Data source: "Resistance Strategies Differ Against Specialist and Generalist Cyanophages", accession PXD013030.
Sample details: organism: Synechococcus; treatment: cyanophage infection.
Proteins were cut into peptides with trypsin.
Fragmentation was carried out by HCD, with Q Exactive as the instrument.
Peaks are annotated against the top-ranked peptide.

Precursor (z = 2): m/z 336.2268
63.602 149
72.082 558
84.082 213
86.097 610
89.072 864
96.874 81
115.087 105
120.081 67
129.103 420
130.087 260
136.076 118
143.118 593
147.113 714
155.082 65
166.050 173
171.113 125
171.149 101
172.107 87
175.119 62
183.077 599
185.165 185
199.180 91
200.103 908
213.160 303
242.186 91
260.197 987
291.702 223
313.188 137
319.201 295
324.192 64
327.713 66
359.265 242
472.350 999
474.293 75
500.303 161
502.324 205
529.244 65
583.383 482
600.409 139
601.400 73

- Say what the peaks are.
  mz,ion
147.11,y1 +K
260.20,y2 +L
359.27,y3 +V
600.41,y6 +AVA
313.19,b4
129.10,y1-H2O
130.09,y1-NH3
242.19,y2-H2O
583.38,y6-NH3
115.09,a2
327.71,parent-NH3 2+
72.08,Imm-V
84.08,Imm-K-NH3
86.10,Imm-L/I

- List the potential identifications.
  AAVAVLK
Certainty: 0.90
Could also be: nothing close

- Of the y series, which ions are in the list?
  y1, y2, y3 and y6.